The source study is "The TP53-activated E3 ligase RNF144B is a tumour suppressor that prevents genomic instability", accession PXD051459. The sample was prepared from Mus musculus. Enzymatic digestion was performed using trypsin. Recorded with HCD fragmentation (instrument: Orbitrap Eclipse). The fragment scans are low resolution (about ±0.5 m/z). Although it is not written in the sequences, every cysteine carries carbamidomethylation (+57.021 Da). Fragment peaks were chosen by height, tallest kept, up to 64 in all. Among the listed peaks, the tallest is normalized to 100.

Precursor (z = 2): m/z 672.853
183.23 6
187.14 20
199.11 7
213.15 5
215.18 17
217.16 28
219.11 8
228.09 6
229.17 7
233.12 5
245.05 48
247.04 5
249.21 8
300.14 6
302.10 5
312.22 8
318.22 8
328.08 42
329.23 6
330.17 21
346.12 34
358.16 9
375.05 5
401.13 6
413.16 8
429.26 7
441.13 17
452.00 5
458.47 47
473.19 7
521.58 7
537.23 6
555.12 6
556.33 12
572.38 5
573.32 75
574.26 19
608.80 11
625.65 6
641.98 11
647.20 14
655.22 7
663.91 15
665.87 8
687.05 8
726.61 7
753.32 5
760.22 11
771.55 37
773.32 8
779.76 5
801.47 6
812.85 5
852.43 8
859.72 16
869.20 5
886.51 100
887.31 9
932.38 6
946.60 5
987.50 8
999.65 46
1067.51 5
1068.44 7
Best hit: DETLDVVN(deam)GLLR
Assignment confidence: very strong
PTMs: deamidation on N8; Calculated monoisotopic mass: 1343.6933 Da; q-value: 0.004; Protein: 7-methylguanosine phosphate-specific 5'-nucleotidase (Nt5c3b, Q3UFY7); Position in protein: 275-286; Species: Mus musculus; Measured neutral mass: 1343.691 Da
What each peak is: 458.47 y4; 573.32 y5 +N(deam); 771.55 y7 +VV; 886.51 y8 +D; 999.65 y9 +L; 245.05 b2 +DE; 346.12 b3 +T; 574.26 b5 +LD; 228.09 b2-NH3; 328.08 b3-H2O; 441.13 b4-H2O; 655.22 b6-H2O; 217.16 a2; 318.22 a3; 556.33 y5-NH3 or b5-H2O; 663.91 prec-H2O++